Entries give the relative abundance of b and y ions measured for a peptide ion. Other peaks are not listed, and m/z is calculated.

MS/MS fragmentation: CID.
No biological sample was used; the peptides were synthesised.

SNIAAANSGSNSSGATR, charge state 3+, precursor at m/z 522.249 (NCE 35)
202.082 25 b2+
202.616 2 y4++
276.167 2 y2+
315.166 21 b3+
347.204 2 y3+
386.203 14 b4+
404.225 7 y4+
418.696 3 y9++
457.241 12 b5+
462.212 2 y10++
491.257 8 y5+
528.278 1 b6+
554.753 18 y12++
578.289 4 y6+
590.271 40 y13++
625.790 100 y14++
642.321 3 b7+
682.332 56 y15++
692.332 2 y7+
739.353 1 y16++
779.364 3 y8+

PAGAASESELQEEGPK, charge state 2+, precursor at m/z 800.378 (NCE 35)
226.119 3 b3+
244.166 2 y2+
297.156 15 b4+
301.187 19 y3+
368.193 22 b5+
430.230 14 y4+
455.225 7 b6+
559.272 26 y5+
584.267 15 b7+
616.786 2 y11++
652.304 2 y12++
671.299 13 b8+
687.331 32 y6+
687.823 8 y13++
716.334 11 y14++
751.852 8 y15++
913.426 14 b10+
929.457 31 y8+
1016.490 94 y9+
1041.485 13 b11+
1145.532 47 y10+
1170.527 10 b12+
1232.564 100 y11+
1299.570 17 b13+
1303.601 52 y12+
1356.591 6 b14+
1374.638 8 y13+
1431.660 23 y14+
1502.697 4 y15+

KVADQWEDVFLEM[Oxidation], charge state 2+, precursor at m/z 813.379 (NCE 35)
295.096 24 y2+
299.208 3 b3+
408.180 28 y3+
414.235 5 b4+
536.259 4 b9++
542.293 9 b5+
555.248 68 y4+
609.793 1 b10++
654.317 11 y5+
666.335 23 b11++
728.373 27 b6+
730.856 35 b12++
769.344 16 y6+
857.415 18 b7+
898.386 10 y7+
972.442 13 b8+
1071.510 100 b9+
1084.466 9 y8+
1212.524 6 y9+
1218.579 65 b10+
1327.551 5 y10+
1331.663 73 b11+
1398.588 5 y11+
1460.706 51 b12+

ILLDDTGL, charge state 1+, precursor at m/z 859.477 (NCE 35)
290.171 4 y3+
340.259 5 b3+
405.198 3 y4+
455.286 20 b4+
520.225 17 y5+
570.313 41 b5+
633.309 58 y6+
671.361 74 b6+
728.383 100 b7+
746.393 11 y7+

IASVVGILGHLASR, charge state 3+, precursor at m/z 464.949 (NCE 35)
185.128 17 b2+
272.160 2 b3+
292.169 2 y5++
333.188 3 y3+
371.229 2 b4+
377.222 10 y7++
433.764 4 y8++
446.272 5 y4+
462.275 4 y9++
511.809 45 y10++
561.343 11 y11++
566.348 1 b12++
583.331 2 y5+
604.859 100 y12++
640.403 37 b7+
753.437 3 y7+

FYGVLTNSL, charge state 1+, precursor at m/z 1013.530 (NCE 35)
311.139 5 b2+
333.177 5 y3+
368.160 10 b3+
434.225 9 y4+
467.229 21 b4+
547.309 70 y5+
580.313 79 b5+
646.377 12 y6+
681.361 49 b6+
703.398 59 y7+
795.404 58 b7+
866.462 15 y8+
882.436 100 b8+

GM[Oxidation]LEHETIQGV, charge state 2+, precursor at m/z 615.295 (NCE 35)
303.166 17 y3+
416.250 4 y4+
447.191 2 b4+
464.216 9 b8++
517.298 1 y5+
528.245 100 b9++
556.756 44 b10++
584.250 2 b5+
713.292 2 b6+
783.400 1 y7+
814.340 12 b7+
927.424 51 b8+
1025.526 2 y9+
1055.483 22 b9+
1112.504 2 b10+

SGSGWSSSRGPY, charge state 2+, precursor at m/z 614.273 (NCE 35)
232.093 1 b3+
279.134 9 y2+
289.114 2 b4+
336.155 13 y3+
470.220 4 y8++
475.194 23 b5+
492.257 8 y4+
498.730 8 y9++
523.736 12 b11++
542.246 14 y10++
562.226 8 b6+
570.757 2 y11++
579.289 20 y5+
649.258 3 b7+
666.321 34 y6+
736.290 2 b8+
753.353 100 y7+
892.391 25 b9+
939.432 14 y8+
949.412 17 b10+
996.453 10 y9+

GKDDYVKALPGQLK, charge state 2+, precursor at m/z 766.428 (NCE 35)
260.197 4 y2+
301.151 6 b3+
388.255 2 y3+
416.178 13 b4+
445.277 4 y4+
477.311 1 y9++
542.330 100 y5+
544.293 4 b10++
558.842 4 y10++
579.241 13 b5+
616.356 22 y11++
636.833 7 b12++
655.414 32 y6+
673.869 37 y12++
678.309 39 b6+
693.375 22 b13++
726.451 64 y7+
737.917 6 y13++
806.404 18 b7+
854.546 63 y8+
877.441 18 b8+
953.614 31 y9+
990.525 91 b9+
1087.578 4 b10+
1116.678 22 y10+
1144.600 3 b11+
1231.704 11 y11+
1272.658 10 b12+
1346.731 6 y12+
1385.742 6 b13+

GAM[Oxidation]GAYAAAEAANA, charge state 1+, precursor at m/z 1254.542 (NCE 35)
404.160 2 b5+
546.252 4 y6+
567.223 4 b6+
617.289 3 y7+
638.260 15 b7+
709.297 20 b8+
780.334 37 b9+
851.389 9 y9+
909.377 44 b10+
922.427 3 y10+
980.414 65 b11+
1051.451 98 b12+
1126.483 2 y12+
1165.494 100 b13+

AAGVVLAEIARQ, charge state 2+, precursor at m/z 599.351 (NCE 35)
200.103 2 b3+
299.171 11 b4+
303.178 35 y2+
374.215 23 y3+
398.240 12 b5+
487.299 17 y4+
499.803 1 y9++
511.324 19 b6+
526.317 42 b11++
528.314 7 y10++
563.833 1 y11++
582.361 18 b7+
616.341 24 y5+
687.378 31 y6+
711.404 11 b8+
800.462 28 y7+
824.488 19 b9+
895.525 39 b10+
899.531 29 y8+
1051.626 100 b11+
1055.621 2 y10+

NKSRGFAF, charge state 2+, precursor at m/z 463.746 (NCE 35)
166.086 27 y1+
237.123 12 y2+
243.145 8 b2+
299.161 4 y5++
330.177 2 b3+
345.688 8 b6++
381.206 82 b7++
406.724 33 y7++
441.213 20 y4+
486.278 6 b4+
543.300 2 b5+
597.314 10 y5+
684.346 100 y6+
690.368 14 b6+
761.405 27 b7+

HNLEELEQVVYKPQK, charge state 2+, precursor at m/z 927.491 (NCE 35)
365.193 6 b3+
372.224 79 y3+
494.236 15 b4+
500.319 32 y4+
616.356 6 y10++
623.278 21 b5+
663.382 38 y5+
680.877 3 y11++
736.362 32 b6+
741.883 6 b12++
745.398 6 y12++
762.451 50 y6+
790.409 6 b13++
801.940 6 y13++
854.439 21 b14++
858.962 65 y14++
861.519 35 y7+
865.405 50 b7+
989.578 47 y8+
993.464 29 b8+
1092.532 85 b9+
1118.620 44 y9+
1191.600 100 b10+
1231.704 29 y10+
1354.664 82 b11+
1360.747 24 y11+
1482.759 68 b12+
1489.790 29 y12+
1602.874 35 y13+
1716.917 6 y14+

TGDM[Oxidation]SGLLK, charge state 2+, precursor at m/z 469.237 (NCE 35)
147.113 27 y1+
159.076 31 b2+
260.197 41 y2+
274.103 35 b3+
332.689 5 y6++
373.281 13 y3+
390.202 53 y7++
418.713 54 y8++
421.139 24 b4+
430.302 29 y4+
508.171 4 b5+
517.334 60 y5+
565.192 3 b6+
664.370 57 y6+
678.276 14 b7+
779.397 100 y7+
791.360 29 b8+
836.418 50 y8+